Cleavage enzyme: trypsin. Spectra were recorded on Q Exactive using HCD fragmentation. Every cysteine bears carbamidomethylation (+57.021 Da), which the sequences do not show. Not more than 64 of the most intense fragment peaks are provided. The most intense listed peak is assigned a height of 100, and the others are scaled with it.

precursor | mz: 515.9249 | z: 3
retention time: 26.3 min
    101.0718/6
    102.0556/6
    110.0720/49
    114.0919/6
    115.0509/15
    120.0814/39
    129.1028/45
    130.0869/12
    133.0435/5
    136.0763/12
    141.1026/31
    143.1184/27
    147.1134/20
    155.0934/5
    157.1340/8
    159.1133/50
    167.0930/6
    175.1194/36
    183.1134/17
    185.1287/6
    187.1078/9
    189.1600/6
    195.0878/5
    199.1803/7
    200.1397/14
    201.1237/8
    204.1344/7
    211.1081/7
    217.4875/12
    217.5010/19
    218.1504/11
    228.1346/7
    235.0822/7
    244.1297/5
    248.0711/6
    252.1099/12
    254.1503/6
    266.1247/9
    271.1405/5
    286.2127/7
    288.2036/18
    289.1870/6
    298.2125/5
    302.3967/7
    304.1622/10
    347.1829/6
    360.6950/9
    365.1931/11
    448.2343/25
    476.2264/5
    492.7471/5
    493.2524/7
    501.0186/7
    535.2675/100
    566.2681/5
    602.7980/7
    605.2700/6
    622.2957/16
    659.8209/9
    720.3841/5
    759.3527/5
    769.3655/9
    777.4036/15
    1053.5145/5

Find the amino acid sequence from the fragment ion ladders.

Taking the precursor at m/z 515.9249 with its charge of 3+, we get a neutral mass of 1544.753 Da.

y fragments, read from the C-terminus, starting with one water and one proton (19.018):
y1 175.1194: +156.1016 = R
y2 288.2036: +113.0842 = L/I
y3 448.2343: +160.0307 = C(+57.02)
y4 535.2675: +87.0332 = S
y? 777.4036: +242.1361 = possibly E + L/I, or K + N
y? 1053.5145: +276.1109 = possibly E + F
The gap from the last y ion to the whole peptide (MH+) is 492.25, which corresponds to a gap (residues unknown)

b ions: N-terminus first, starting mass one proton (1.007):
b2 228.1346: +227.1273 = possibly A + R, or L/I + N, or Q + V
b3 365.1931: +137.0585 = H
b4 493.2524: +128.0593 = Q
b5 622.2957: +129.0433 = E
b6 769.3655: +147.0698 = F

From these steps alone: <gap 227.1273>HQEF<gap 242.1361>SCLR. Leu and Ile weigh the same, so both are written L.

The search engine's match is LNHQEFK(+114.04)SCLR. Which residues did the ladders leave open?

The gap of 227.1273 is LN, calculated 227.127.
The gap of 242.1361 is K(+114.04), calculated 242.138.
Its calculated mass is 1544.752 Da, and the precursor gives 1544.753.

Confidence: confident, 99%
Fragment matches: y1 at 175.12, y2 at 288.20, y3 at 448.23, y4 at 535.27, y5 at 777.40, y7 at 1053.51, y9++ at 659.82, b2 at 228.13, b3 at 365.19, b4 at 493.25, b5 at 622.30, b6 at 769.37, b2-NH3 at 211.11, b3-H2O at 347.18, b4-NH3 at 476.23, b5-NH3 at 605.27, a2 at 200.14, internal-SC at 248.07, internal-NH at 252.11, internal-HQ at 266.12, imm Q at 101.07, imm E at 102.06, imm H at 110.07, imm F at 120.08, imm C(cam) at 133.04